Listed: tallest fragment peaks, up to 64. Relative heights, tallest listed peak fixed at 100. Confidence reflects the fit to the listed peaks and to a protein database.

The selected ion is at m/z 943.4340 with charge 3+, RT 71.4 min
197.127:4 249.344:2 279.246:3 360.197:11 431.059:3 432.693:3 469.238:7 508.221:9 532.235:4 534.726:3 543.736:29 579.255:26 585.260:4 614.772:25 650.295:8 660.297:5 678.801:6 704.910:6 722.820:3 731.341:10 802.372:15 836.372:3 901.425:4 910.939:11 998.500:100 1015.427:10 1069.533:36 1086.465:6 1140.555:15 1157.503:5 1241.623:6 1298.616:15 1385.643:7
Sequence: TPQAAGSTDADAAAAGSSGTAAPVAAANDAGGR
Certainty: 90%
Mods: none
Bond coverage: 11 of 32
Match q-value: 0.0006
From protein: Uncharacterized protein (CHLRE_16g677900v5, A0A2K3CVA7)
Location: 336-368
Residues whose order the peaks leave open: T1-A5, G6-D11, A14-G19, T20-A21, P23-V24, A27-D29, A30-R33
What each peak is: PV internal (197.127); y4 (360.197); b5 (469.238); y7 (660.297); y8 (731.341); y9 (802.372); y11 (998.500); b11 (1015.427); y12 (1069.533); b12 (1086.465); b13 (1157.503); y14 (1241.623)

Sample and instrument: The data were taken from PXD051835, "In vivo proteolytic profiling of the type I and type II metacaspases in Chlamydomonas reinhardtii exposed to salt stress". The origin of the sample is Chlamydomonas reinhardtii. Digest: trypsin. MS/MS acquired on Q Exactive HF.